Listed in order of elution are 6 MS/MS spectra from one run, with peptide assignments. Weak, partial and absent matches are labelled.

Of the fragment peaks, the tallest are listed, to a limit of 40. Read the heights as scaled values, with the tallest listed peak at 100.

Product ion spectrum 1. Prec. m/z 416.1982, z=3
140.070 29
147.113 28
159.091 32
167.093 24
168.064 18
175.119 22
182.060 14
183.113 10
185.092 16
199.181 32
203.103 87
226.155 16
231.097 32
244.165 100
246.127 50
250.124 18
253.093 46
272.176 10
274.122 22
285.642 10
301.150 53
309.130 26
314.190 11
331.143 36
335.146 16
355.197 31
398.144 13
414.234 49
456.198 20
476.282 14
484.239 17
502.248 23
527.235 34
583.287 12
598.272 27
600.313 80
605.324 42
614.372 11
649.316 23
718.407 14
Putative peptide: GGH(cam)FAAFEEPK, 55% / (cam)-GGHFAAFEEPK, 15%
Neutral mass: 1245.573 Da
Fragment ions (top candidate):
y1	147.113
y2-H2O	226.155
y2	244.165
b3	309.130
y3-H2O	355.197
b4	456.198
y4-H2O	484.239
y4	502.248
b5	527.235
b6	598.272
y5	649.316

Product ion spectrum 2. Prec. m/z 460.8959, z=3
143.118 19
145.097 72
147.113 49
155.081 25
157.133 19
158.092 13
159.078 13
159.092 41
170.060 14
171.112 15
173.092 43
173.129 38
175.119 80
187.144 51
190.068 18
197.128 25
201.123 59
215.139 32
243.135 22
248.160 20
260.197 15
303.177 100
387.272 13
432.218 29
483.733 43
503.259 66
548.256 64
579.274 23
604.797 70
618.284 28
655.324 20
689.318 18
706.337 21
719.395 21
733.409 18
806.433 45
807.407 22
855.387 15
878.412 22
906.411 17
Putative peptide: ATLEAAIADAEQR with a sodium ion in place of a proton (+21.982 Da); the site is not settled, 90%
Neutral mass: 1379.666 Da
Fragment ions:
a2	145.097
b2-H2O	155.081
y1-NH3	158.092
b2	173.092
y1	175.119
TL-CO internal	187.144
TL-H2O internal	197.128
TL internal	215.139
y2	303.177
y3	432.218
y4	503.259
y10++	548.256
b6	579.274
y11++	604.797
y5	618.284
y12++	655.324
y6	689.318

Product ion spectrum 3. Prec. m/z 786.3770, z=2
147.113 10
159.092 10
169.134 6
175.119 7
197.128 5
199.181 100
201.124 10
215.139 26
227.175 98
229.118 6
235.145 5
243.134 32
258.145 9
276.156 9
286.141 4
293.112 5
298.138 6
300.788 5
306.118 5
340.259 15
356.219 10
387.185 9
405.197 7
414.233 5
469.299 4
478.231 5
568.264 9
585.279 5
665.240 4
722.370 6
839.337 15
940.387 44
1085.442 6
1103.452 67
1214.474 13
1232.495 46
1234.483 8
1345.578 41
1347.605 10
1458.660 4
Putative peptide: LLLEYTD(-h2o)SSYEEK, 55% / LLLEYTDS(-h2o)SYEEK, 15% / LLLEYTDSS(-h2o)YEEK, 15%
Neutral mass: 1570.739 Da
Fragment ions (top candidate):
y1	147.113
a2	199.181
LE-CO internal	215.139
b2	227.175
LE internal	243.134
y2-H2O	258.145
y2	276.156
EY internal	293.112
b3	340.259
LLE internal	356.219
y3-H2O	387.185
y3	405.197
b4	469.299
y4	568.264
y7	839.337
y8	940.387
y9-H2O	1085.442
y9	1103.452
y10-H2O	1214.474
y10	1232.495
y11	1345.578
y12	1458.660

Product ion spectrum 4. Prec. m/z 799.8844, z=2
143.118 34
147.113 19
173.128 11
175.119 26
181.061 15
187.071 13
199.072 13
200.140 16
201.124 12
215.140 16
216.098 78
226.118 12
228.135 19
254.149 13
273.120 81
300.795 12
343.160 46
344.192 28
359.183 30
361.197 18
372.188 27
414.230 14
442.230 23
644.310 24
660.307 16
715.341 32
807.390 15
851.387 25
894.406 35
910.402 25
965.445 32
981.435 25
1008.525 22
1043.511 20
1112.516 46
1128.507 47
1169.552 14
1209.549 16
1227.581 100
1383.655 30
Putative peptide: SQGVVFASYGP(ox)EWR, 25% / SQGVVFASYGPEW(ox)R, 5%
Neutral mass: 1597.754 Da
Fragment ions (top candidate):
y1	175.119
b2-NH3	199.072
b2	216.098
b3	273.120
a4	344.192
y2	361.197
b4	372.188
y5	660.307
y7	910.402
y8	981.435
y9	1128.507
y10-H2O	1209.549
y10	1227.581
y12	1383.655

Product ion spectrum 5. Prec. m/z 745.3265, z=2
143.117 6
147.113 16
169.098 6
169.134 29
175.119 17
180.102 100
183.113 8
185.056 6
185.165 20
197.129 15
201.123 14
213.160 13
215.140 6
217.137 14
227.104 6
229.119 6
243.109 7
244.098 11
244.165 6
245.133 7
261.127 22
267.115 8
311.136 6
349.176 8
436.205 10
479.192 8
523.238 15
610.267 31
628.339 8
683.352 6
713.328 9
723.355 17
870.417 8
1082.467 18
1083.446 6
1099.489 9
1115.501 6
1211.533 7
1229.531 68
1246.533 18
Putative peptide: LM(ox)FN(-nh3)DFLSSSSDK, 70%
Neutral mass: 1488.638 Da
Fragment ions:
y1	147.113
b2-CH4SO	197.129
b2	261.127
y3	349.176
y4	436.205
y5	523.238
y6	610.267
prec-CH4SO++	713.328
y7	723.355
y8	870.417
y10	1082.467
y11-H2O	1211.533
y11	1229.531

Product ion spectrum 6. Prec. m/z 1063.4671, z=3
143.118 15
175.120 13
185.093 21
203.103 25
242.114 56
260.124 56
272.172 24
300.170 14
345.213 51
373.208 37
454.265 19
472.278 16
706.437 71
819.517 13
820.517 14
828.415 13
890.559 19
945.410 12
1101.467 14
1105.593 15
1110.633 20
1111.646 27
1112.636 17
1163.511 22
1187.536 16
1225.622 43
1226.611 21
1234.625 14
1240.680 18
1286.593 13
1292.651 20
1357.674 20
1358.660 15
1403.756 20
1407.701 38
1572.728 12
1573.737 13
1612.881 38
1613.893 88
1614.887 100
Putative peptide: GEGHPFEYFVYGAAC(cam)SEVEIDC(cam)LTGDHK picked at isotope +1, 60%
Neutral mass: 3187.379 Da (M+1 peak)
Fragment ions:
y8	945.410
b10	1163.511
y10	1187.536
y11	1286.593

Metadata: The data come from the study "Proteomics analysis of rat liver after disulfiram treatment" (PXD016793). Sample source (organism): Rattus norvegicus. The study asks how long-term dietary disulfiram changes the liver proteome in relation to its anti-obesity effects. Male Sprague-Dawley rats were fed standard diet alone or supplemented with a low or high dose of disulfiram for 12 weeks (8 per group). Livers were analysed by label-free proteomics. Conditions of this sample: strain: Sprague-Dawley; material: liver; treatment: none (standard diet alone); dose: 0 mg/kg body weight; medium: standard diet; time: 12 weeks. Digestion was done with trypsin. Mass spectrometer: Q Exactive. Fragmentation method: HCD.